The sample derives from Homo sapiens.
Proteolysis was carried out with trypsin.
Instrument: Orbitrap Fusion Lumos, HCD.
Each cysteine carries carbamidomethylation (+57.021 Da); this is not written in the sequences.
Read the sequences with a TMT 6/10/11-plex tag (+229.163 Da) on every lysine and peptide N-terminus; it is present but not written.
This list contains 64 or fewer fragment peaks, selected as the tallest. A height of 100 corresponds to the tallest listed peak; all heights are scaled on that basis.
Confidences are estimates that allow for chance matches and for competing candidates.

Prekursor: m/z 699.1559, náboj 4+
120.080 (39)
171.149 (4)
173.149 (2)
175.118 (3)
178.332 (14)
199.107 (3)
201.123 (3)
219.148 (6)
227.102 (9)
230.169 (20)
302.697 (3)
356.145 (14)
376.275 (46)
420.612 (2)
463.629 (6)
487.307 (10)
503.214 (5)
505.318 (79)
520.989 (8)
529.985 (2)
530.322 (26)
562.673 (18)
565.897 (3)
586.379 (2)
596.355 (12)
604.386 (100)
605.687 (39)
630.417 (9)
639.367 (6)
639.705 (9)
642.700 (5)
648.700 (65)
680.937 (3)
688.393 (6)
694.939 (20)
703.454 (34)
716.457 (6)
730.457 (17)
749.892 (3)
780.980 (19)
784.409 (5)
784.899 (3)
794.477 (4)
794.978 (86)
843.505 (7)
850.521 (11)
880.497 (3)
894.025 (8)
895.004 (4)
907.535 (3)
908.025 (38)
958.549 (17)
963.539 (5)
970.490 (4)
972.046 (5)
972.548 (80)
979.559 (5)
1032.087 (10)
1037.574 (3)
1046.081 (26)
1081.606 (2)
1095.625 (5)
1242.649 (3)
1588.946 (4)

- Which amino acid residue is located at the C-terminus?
  That is lysine (K).

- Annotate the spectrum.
  376.275 (y1) | 505.318 (y2) | 604.386 (y3) | 302.697 (y3²⁺) | 703.454 (y4) | 850.521 (y5) | 979.559 (y6) | 565.897 (b4²⁺) | 630.417 (b5²⁺) | 420.612 (b5³⁺) | 694.939 (b6²⁺) | 463.629 (b6³⁺) | 730.457 (b7²⁺) | 487.307 (b7³⁺) | 1588.946 (b8) | 794.978 (b8²⁺) | 530.322 (b8³⁺) | 843.505 (b9²⁺) | 562.673 (b9³⁺) | 908.025 (b10²⁺) | 605.687 (b10³⁺) | 972.548 (b11²⁺) | 648.700 (b11³⁺) | 1046.081 (b12²⁺) | 1095.625 (b13²⁺) | 586.379 (y3-H2O) | 963.539 (b11-H2O²⁺) | 1037.574 (b12-NH3²⁺) | 199.107 (internal EP-CO) | 227.102 (internal EP) | 356.145 (internal EPE) | 503.214 (internal PEEF) | 120.080 (immonium F) | 230.169 (whole tag)

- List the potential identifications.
  1) SKKVEEAEPEEFVVEK | near certain

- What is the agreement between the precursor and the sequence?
  The computed m/z is 699.1569; the error is therefore -1.4 ppm.

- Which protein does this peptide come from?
  Chromobox protein homolog 3 (CBX3, Q13185), residues 19 to 34.

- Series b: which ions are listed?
  b4, b5, b6, b7, b8, b9, b10, b11, b12 and b13.

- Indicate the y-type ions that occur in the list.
  y1, y2, y3, y4, y5 and y6.